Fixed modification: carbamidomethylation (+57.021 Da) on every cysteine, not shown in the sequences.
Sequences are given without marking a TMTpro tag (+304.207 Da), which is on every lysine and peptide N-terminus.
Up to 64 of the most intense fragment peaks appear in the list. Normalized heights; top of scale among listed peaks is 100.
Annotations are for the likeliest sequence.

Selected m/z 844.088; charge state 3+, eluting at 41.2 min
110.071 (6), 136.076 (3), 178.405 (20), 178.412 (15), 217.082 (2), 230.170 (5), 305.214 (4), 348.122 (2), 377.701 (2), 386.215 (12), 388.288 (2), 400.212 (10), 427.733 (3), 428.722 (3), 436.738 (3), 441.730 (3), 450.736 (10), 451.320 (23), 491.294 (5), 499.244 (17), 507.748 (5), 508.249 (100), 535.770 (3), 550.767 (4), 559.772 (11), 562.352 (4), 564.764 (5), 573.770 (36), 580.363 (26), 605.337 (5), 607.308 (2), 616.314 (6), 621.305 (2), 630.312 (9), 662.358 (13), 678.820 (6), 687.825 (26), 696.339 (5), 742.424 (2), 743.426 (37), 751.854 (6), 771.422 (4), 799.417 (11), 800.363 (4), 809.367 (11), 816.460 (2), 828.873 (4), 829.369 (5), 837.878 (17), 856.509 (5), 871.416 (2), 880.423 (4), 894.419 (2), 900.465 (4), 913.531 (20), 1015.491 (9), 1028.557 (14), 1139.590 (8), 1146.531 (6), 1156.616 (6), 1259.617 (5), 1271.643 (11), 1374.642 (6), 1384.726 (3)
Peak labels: 451.320 y1 +K, 580.363 y2 +E, 743.426 y3 +Y, 856.509 y4 +L, 913.531 y5 +G, 1028.557 y6 +D, 1156.616 y7 +Q, 1271.643 y8 +D, 1384.726 y9 +I, 491.294 b1 +W, 605.337 b2 +N, 662.358 b3 +G, 799.417 b4 +H, 400.212 b4 2+, 900.465 b5 +T, 450.736 b5 2+, 1015.491 b6 +D, 508.249 b6 2+, 1146.531 b7 +M, 573.770 b7 2+, 1259.617 b8 +I, 630.312 b8 2+, 1374.642 b9 +D, 687.825 b9 2+, 751.854 b10 2+ +Q, 809.367 b11 2+ +D, 837.878 b12 2+ +G, 894.419 b13 2+ +L, 562.352 y2-H2O, 1139.590 y7-NH3, 441.730 b5-H2O 2+, 499.244 b6-H2O 2+, 564.764 b7-H2O 2+, 621.305 b8-H2O 2+, 678.820 b9-H2O 2+, 800.363 b11-H2O 2+, 828.873 b12-H2O 2+, 829.369 b12-NH3 2+, 771.422 a4, 217.082 int(TD), 348.122 int(TDM), 110.071 imm(H), 136.076 imm(Y), 305.214 tag ion
Sequence: WNGHTDMIDQDGLYEK (99%)
Intensity explained: 82%
Bonds covered: 15 of 15
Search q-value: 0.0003

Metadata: The sample material stems from Homo sapiens. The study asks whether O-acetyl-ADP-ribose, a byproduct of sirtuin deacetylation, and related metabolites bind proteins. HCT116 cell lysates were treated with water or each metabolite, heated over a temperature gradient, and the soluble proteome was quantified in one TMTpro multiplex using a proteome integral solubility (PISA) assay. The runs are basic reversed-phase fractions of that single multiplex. Recorded for this sample: strain: HCT116; material: cell lysate; extract: soluble fraction after 48-58 °C heat gradient; multiplexed treatments: water control, O-acetyl-ADP-ribose, ADP-ribose, nicotinamide, NAD, AMP (1 mM each). The digesting enzyme was trypsin. Spectra were recorded on Orbitrap Fusion Lumos using HCD fragmentation.